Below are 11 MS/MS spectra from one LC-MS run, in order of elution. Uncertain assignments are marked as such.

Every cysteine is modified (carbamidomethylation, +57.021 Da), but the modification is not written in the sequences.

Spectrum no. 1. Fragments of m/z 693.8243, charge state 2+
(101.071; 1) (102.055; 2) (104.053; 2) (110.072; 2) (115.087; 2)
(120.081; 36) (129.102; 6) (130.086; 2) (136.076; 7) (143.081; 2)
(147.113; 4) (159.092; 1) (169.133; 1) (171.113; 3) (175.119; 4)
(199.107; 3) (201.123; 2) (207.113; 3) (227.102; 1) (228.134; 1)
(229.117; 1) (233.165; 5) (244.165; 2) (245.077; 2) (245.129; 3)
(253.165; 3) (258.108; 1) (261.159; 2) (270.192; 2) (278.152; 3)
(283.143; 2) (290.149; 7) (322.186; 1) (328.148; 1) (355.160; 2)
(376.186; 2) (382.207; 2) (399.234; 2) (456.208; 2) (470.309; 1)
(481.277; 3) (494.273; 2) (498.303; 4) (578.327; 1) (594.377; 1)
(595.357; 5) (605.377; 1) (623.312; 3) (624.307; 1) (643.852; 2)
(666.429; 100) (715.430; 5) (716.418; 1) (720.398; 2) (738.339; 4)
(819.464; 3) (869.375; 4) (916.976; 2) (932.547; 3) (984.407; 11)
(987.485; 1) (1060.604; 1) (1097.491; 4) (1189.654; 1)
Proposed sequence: no peptide assigned

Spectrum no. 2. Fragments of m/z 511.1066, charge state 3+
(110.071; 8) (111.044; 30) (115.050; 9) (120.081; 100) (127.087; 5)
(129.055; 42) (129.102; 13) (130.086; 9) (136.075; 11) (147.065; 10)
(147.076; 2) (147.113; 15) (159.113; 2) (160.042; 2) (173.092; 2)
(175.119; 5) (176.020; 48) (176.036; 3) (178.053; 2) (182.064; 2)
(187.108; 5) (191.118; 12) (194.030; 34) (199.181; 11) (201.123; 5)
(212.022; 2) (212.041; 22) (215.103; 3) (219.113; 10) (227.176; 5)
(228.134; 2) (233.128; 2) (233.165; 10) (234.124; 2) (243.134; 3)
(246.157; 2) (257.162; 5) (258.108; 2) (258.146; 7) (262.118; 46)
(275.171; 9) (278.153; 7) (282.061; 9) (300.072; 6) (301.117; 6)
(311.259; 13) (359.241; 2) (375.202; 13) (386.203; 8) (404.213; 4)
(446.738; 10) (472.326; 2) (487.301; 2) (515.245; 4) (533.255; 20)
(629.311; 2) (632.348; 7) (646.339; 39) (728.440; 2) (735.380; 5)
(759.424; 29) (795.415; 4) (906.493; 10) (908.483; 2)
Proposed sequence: unknown

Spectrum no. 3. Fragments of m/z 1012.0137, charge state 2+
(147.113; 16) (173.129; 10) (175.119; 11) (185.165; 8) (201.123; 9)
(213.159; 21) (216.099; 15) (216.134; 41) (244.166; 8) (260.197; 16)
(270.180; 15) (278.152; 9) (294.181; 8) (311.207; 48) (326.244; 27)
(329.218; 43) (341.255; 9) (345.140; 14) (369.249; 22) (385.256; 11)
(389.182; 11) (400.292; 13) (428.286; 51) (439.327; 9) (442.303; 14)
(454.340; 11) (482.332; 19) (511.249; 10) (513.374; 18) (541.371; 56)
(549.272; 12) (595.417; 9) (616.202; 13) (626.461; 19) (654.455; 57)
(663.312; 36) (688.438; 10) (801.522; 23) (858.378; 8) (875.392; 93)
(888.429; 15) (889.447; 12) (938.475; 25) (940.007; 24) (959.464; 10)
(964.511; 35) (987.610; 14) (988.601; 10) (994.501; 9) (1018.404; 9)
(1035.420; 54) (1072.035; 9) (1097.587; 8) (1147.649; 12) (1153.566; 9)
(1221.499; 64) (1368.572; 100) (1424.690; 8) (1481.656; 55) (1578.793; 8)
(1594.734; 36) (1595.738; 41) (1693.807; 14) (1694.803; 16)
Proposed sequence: no reliable match

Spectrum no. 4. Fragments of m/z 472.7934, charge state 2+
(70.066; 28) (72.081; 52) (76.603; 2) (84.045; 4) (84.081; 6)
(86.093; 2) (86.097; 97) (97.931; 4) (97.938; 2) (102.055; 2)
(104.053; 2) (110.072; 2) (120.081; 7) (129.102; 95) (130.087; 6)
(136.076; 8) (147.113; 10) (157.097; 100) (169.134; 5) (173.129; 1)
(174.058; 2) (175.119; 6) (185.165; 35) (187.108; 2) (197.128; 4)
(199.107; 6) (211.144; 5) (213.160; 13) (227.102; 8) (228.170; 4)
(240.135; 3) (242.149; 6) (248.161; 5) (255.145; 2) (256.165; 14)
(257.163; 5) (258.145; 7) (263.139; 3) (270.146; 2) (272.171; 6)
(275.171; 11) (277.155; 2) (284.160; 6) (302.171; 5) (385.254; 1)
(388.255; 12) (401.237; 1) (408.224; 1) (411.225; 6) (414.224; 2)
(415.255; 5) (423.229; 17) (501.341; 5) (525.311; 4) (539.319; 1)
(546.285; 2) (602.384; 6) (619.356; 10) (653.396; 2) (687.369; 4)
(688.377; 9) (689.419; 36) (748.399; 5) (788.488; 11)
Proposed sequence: KVSEILQK
Confidence: 85%
Competing matches: other (prob. 15%)
Ion assignments:
- V immonium, 72.081
- E-H2O immonium, 84.045
- K-NH3 immonium, 84.081
- L/I immonium, 86.097
- E immonium, 102.055
- y1-H2O, 129.102
- y1-NH3, 130.087
- y1, 147.113
- b2-NH3, 211.144
- b2, 228.170
- y2-H2O, 257.163
- y2-NH3, 258.145
- y2, 275.171
- y3, 388.255
- y4, 501.341
- b5-H2O, 539.319

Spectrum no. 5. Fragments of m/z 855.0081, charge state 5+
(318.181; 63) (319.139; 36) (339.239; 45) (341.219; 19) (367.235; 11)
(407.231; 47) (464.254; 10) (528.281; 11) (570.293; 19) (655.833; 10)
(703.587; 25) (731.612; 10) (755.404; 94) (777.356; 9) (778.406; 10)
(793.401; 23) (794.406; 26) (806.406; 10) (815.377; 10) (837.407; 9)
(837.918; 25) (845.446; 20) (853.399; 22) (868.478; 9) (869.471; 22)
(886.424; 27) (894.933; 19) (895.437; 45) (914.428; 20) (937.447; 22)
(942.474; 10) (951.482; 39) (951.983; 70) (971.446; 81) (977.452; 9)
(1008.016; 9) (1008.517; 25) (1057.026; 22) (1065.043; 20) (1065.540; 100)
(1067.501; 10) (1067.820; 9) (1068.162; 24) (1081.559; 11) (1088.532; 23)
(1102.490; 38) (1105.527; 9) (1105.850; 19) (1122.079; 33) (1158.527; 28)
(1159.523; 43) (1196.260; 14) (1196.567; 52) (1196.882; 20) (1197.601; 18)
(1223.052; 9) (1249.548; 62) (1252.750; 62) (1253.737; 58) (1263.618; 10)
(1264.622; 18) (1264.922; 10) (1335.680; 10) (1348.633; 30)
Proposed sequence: GPLVNGFLCLATEAHDDDGLPHTLEHLVFMGSEQYPYK
Confidence: 90%
Ion assignments:
- internal GFL, 318.181
- internal NGF, 319.139
- a4, 339.239
- b4, 367.235
- y3, 407.231
- b5-NH3, 464.254
- y4, 570.293
- b22+++, 777.356
- y7, 914.428
- b26+++, 937.447
- y8, 971.446
- y28+++, 1067.501
- y18++, 1088.532
- y9, 1102.490
- y30+++, 1158.527
- y10, 1249.548
- b24-H2O++, 1263.618
- y11, 1348.633

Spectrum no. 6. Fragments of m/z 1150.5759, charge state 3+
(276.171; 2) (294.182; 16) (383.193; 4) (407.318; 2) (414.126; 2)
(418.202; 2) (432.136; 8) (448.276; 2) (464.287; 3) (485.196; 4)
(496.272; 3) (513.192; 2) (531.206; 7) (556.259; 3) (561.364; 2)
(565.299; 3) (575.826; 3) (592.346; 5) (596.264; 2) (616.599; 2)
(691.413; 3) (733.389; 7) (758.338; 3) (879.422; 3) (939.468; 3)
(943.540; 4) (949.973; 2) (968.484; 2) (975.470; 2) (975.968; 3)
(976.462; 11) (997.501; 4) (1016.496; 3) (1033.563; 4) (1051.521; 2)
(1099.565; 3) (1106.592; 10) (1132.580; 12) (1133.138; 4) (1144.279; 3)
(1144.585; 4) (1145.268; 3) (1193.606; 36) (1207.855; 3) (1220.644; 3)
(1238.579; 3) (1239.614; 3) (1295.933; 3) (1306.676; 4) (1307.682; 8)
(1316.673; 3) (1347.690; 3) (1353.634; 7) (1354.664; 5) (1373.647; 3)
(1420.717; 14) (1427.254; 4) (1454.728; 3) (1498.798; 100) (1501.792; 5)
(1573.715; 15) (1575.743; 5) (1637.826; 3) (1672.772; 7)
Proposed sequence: unassigned

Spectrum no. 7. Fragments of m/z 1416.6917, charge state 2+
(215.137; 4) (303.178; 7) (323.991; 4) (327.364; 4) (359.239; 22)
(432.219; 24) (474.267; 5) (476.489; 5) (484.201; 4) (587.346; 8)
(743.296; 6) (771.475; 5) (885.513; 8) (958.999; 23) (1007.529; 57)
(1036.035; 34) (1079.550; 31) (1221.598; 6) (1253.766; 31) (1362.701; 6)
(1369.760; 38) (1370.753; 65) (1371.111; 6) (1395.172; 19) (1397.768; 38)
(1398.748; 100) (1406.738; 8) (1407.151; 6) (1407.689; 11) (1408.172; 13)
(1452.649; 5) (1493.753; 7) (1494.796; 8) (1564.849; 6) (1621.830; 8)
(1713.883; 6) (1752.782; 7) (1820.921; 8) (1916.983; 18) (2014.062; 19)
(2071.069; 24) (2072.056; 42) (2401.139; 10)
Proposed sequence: unknown

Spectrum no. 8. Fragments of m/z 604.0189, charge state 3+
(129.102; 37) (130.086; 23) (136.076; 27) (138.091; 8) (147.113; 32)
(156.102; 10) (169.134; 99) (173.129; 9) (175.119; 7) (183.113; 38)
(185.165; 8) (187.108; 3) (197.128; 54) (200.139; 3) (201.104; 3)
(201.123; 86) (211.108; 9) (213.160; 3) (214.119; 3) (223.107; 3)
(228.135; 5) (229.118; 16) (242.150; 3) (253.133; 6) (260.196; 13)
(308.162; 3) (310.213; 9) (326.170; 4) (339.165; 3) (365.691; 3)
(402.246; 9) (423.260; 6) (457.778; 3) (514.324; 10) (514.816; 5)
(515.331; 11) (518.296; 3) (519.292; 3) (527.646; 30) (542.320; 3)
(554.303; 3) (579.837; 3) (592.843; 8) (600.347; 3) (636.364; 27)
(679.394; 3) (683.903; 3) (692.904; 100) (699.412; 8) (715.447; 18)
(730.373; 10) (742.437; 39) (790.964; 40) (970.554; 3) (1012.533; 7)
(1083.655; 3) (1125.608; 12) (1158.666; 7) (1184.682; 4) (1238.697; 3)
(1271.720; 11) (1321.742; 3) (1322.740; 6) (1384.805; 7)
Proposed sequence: no confident match

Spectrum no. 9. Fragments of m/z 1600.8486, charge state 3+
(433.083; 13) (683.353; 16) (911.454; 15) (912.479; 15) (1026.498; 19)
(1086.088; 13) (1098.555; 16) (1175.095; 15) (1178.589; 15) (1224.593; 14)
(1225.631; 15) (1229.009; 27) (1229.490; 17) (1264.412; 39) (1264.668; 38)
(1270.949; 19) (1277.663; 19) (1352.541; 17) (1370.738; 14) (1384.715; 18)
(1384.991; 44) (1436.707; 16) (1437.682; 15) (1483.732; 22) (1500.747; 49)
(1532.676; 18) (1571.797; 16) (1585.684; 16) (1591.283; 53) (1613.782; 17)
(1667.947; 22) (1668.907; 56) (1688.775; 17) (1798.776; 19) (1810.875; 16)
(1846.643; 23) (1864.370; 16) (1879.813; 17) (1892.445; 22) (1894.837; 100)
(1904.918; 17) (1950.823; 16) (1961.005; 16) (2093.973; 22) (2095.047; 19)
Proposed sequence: none found

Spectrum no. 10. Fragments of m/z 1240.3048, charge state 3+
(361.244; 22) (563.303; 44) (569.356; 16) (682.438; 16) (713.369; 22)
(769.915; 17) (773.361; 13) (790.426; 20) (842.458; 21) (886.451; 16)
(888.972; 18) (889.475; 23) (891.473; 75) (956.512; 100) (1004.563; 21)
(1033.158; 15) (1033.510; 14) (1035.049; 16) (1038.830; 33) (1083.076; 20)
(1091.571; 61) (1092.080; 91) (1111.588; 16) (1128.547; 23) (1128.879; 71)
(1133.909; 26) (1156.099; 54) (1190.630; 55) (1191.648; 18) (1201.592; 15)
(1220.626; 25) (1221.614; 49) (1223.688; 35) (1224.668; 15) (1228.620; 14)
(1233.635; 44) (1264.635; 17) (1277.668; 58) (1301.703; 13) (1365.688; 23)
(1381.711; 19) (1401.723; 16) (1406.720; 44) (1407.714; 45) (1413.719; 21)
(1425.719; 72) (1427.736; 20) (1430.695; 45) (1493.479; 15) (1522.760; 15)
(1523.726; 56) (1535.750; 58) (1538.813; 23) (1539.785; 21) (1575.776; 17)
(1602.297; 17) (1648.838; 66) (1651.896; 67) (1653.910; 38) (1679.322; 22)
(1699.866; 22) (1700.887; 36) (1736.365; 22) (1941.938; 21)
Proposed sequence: no peptide assigned

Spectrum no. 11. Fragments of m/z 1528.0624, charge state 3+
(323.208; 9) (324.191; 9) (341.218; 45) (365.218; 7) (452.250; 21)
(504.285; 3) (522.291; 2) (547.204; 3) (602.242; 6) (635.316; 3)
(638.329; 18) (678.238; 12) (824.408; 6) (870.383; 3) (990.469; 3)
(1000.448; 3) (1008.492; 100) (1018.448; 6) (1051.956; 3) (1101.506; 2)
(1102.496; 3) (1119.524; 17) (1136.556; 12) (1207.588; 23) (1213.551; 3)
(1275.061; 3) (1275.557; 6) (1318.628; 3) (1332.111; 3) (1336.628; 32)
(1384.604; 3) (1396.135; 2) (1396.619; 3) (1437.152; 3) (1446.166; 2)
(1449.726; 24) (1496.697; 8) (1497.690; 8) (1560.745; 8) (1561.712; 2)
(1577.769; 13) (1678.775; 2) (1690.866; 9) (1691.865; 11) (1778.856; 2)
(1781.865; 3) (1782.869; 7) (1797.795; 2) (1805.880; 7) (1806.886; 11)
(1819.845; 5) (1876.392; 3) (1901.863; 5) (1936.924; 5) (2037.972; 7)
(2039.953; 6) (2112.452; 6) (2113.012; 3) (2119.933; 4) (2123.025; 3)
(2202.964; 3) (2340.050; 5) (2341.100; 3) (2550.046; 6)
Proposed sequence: unknown

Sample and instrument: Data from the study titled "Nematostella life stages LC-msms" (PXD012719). Species: Nematostella vectensis. The protein sample was treated with trypsin for digestion. Instrument: Q Exactive, HCD.